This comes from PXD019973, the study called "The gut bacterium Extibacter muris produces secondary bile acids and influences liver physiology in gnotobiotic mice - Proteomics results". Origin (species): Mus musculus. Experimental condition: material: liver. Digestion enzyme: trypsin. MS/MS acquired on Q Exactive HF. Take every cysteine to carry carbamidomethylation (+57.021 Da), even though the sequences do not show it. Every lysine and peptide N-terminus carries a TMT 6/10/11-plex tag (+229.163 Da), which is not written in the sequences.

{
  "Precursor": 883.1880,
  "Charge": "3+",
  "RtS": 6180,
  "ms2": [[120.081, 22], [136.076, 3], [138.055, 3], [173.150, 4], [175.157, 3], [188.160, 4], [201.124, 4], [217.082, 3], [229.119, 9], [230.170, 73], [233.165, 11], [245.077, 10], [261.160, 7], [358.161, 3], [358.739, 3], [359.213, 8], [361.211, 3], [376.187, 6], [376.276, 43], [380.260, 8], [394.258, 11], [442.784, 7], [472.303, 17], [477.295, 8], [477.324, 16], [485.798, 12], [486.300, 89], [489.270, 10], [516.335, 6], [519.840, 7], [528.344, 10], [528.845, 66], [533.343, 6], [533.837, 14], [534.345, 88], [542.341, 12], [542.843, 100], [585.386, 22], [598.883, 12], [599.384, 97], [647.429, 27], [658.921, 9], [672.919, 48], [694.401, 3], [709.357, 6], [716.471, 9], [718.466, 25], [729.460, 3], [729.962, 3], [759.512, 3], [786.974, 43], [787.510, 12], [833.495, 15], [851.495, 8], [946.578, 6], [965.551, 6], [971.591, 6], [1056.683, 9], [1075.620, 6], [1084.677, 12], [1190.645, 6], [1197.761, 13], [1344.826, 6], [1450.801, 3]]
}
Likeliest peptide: EKAPSIIFIDELDAIGTK
Confidence: confident
PTMs: only the fixed ones
Elemental formula: C113[13C]12H206N23[15N]3O35
Calculated monoisotopic mass: 2646.5453 Da
Mass error: -1.2 ppm
Bond coverage: 17 of 17
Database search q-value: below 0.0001
Taxon: Mus musculus
Measured neutral mass: 2646.542 Da
Residues whose order the peaks leave open: none
Peak identities: y1 (376.276) | y2 (477.324) | y3 (534.345) | y4 (647.429) | y5 (718.466) | y6 (833.495) | y7 (946.578) | y8 (1075.620) | y9 (1190.645) | y11 (1450.801) | b1 (359.213) | b2 (716.471) | b2(2+) (358.739) | b3 (787.510) | b3(2+) (394.258) | b4(2+) (442.784) | b5 (971.591) | b5(2+) (486.300) | b6 (1084.677) | b6(2+) (542.843) | b7 (1197.761) | b7(2+) (599.384) | b8 (1344.826) | b8(2+) (672.919) | b9(2+) (729.460) | b10(2+) (786.974) | b11(2+) (851.495) | b13(2+) (965.551) | y3-18 (516.335) | b5-18(2+) (477.295) | b6-18(2+) (533.837) | a3 (759.512) | a6 (1056.683) | internal-SI (201.124) | internal-DE-28 (217.082) | internal-ID (229.119) | internal-IF-28 (233.165) | internal-DE (245.077) | internal-IF (261.160) | internal-IDE (358.161) | internal-FID (376.187) | internal-IFID (489.270) | Imm-F (120.081) | cleaved tag (230.170) | b9(2+) M+1 (729.962)